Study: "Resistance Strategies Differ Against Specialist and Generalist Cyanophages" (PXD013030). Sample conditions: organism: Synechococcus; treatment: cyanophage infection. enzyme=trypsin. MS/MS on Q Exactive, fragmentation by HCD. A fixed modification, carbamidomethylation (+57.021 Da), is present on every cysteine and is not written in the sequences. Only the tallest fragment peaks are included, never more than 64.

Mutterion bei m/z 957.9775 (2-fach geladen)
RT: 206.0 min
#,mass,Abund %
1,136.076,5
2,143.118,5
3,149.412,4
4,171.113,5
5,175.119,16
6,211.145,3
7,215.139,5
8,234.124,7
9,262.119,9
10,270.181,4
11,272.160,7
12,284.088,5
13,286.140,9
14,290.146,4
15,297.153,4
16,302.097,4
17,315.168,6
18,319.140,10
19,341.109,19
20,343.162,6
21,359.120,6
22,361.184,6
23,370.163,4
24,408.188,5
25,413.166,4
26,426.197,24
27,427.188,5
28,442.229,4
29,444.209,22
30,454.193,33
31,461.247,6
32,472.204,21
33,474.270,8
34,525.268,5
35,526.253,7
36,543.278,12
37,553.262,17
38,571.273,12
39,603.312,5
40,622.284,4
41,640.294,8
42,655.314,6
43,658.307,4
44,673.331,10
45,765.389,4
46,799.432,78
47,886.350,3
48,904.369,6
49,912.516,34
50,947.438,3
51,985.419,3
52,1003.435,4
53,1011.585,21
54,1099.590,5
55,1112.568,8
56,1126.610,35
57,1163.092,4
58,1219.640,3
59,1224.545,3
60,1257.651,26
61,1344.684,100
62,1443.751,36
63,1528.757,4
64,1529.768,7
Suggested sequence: EGDGLVSMDVLPVELADR (confidence 0.99)
Modified residues: none
Precursor error: +0.0 ppm
Backbone bonds with an ion: 14 of 17
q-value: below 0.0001
Observed mass: 1913.940 Da
Annotation:
143.12  GL-CO internal
171.11  GL internal
175.12  y1
211.15  LP internal
270.18  GLV internal
284.09  b3-H2O
286.14  DGL internal
290.15  y2
302.10  b3
341.11  b4-H2O
343.16  GDGL internal
359.12  b4
361.18  y3
444.21  a5
454.19  b5-H2O
472.20  b5
474.27  y4
543.28  a6
553.26  b6-H2O
571.27  b6
603.31  y5
640.29  b7-H2O
658.31  b7
799.43  y7
904.37  b9
912.52  y8
1003.44  b10
1011.59  y9
1126.61  y10
1257.65  y11
1344.68  y12
1443.75  y13